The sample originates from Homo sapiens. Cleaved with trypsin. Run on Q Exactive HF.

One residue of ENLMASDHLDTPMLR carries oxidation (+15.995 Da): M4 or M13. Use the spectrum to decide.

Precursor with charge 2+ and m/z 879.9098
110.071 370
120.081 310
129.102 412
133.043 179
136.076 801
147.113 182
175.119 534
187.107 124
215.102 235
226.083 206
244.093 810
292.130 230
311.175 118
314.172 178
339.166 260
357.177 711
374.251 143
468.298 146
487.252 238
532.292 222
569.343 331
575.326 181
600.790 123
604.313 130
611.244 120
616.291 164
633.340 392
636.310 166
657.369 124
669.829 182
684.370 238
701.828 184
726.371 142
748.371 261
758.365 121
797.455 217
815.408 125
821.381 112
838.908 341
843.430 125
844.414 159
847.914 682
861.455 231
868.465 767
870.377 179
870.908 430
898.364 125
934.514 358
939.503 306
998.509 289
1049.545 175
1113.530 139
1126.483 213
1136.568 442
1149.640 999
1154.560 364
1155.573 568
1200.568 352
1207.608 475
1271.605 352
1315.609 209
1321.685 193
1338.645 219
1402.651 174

The answer is M13, corresponding to ENLMASDHLDTPM[+15.9949]LR. Compatible with y5 at 633.340, y10 at 1200.568 and y11 at 1271.605: M13. Not compatible: M4.

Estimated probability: 0.99
Identified fragments: 110.07: H immonium | 175.12: y1 | 226.08: b2-H2O | 244.09: b2 | 339.17: b3-H2O | 357.18: b3 | 532.29: y4 | 569.34: y5-CH4SO | 600.79: y10²⁺ | 633.34: y5 | 636.31: y11²⁺ | 669.83: y12-CH4SO²⁺ | 684.37: y6-CH4SO | 701.83: y12²⁺ | 726.37: y13-CH4SO²⁺ | 748.37: y6 | 758.37: y13²⁺ | 797.46: y7-CH4SO | 847.91: prec-CH4SO²⁺ | 861.46: y7 | 870.38: a8 | 870.91: prec-H2O²⁺ | 898.36: b8 | 934.51: y8-CH4SO | 998.51: y8 | 1049.55: y9-CH4SO | 1113.53: y9 | 1126.48: b10 | 1136.57: y10-CH4SO | 1200.57: y10 | 1207.61: y11-CH4SO | 1271.61: y11 | 1338.65: y12-CH4SO | 1402.65: y12